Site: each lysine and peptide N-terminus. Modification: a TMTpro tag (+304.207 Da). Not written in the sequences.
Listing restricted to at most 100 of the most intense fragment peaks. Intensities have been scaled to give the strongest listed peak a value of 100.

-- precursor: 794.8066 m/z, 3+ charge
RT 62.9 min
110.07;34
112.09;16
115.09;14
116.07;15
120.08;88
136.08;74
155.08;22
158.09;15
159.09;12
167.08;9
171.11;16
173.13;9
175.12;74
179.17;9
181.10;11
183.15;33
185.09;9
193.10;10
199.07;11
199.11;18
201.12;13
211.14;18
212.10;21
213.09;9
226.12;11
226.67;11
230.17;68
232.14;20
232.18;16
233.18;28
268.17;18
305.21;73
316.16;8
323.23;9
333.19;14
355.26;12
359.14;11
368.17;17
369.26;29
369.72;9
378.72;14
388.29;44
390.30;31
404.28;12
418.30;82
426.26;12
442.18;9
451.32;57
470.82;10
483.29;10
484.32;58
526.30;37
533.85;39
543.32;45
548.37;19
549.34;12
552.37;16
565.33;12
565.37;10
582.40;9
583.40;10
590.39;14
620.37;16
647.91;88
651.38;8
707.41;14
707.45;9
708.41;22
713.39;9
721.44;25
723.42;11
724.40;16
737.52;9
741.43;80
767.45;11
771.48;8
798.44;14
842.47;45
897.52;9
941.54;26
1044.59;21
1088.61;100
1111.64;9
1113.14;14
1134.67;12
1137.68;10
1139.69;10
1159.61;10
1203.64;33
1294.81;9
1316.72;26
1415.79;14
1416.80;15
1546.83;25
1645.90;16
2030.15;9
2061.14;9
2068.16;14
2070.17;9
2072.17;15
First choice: KVMVLDFVTPTPLGTR - 99%
Calculated monoisotopic mass: 2381.4002 Da
Matched intensity: 53%
Cleavages seen: 12 of 15
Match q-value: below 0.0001
Protein: Thioredoxin reductase 1, cytoplasmic (TXNRD1, Q16881)
Fragment assignments:
ion	m/z
immonium R-NH3	112.09
immonium F	120.08
y1-NH3	158.09
int LG	171.11
int VT-CO	173.13
y1	175.12
int TP-H2O	181.10
int PL-CO	183.15
int TP	199.11
int VT	201.12
int PL	211.14
int PLG	268.17
intact tag	305.21
y3-NH3	316.16
y3	333.19
b1(2+)	369.26
b3(2+)	484.32
y5-NH3	526.30
b4(2+)	533.85
y5	543.32
b5(2+)	590.39
b6(2+)	647.91
y13(2+)	708.41
b7(2+)	721.44
y7-H2O	723.42
y7-NH3	724.40
b1	737.52
y7	741.43
y8	842.47
y9	941.54
y10	1088.61
y11	1203.64
b6	1294.81
y12	1316.72
y13	1415.79
y13 13C	1416.80
y14	1546.83
y15	1645.90

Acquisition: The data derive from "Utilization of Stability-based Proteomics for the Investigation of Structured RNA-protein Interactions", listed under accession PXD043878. Species sampled: Homo sapiens. Sample details: strain: LNCaP; material: nuclear lysate. Cleavage enzyme: trypsin. The instrument in this experiment was Orbitrap Exploris 480; ions were fragmented by HCD.